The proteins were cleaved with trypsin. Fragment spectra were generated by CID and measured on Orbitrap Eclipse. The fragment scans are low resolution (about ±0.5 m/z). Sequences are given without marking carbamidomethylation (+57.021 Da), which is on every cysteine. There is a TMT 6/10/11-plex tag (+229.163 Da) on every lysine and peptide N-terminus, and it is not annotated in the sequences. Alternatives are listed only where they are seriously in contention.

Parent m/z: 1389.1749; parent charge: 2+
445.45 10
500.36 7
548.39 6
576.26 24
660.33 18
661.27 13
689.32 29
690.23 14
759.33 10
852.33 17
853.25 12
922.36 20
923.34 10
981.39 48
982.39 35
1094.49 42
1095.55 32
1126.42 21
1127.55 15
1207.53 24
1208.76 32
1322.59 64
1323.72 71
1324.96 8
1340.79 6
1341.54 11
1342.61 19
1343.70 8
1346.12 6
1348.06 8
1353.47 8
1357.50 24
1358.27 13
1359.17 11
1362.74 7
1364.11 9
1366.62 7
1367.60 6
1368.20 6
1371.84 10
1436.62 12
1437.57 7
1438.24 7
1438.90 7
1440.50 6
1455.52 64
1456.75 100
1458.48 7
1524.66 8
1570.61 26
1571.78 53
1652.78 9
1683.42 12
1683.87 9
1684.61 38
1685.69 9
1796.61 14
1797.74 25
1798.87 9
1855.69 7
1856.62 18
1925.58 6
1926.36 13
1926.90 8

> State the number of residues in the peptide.
A total of 21 residues.

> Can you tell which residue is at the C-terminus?
R, arginine.

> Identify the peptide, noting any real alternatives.
SQMIYEIIDNSQGFYVCPVER
Confidence in the match: confident, 99%

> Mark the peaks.
y12: 1455.52
b9: 1322.59
b6: 981.39
b7: 1094.49
b6 13C: 982.39
b7 13C: 1095.55
b4: 689.32
y13: 1570.61
b3: 576.26
b8: 1207.53
y9: 1126.42
y7: 922.36
y5: 660.33
b5: 852.33
y9 13C: 1127.55
b4 13C: 690.23
b10: 1436.62
y11: 1341.54
y7 13C: 923.34
y6: 759.33
y14: 1683.87
y4: 500.36
b14: 1855.69
a3: 548.39

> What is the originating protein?
Phosphoserine aminotransferase (Psat1, Q99K85), residues 275 to 295.

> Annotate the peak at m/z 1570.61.
The annotation at m/z 1570.61 is y13, which stands for the last 13 residues (DNSQGFYVCPVER), charge 1+.

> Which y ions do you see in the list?
y4, y5, y6, y7, y9, y11, y12, y13 and y14.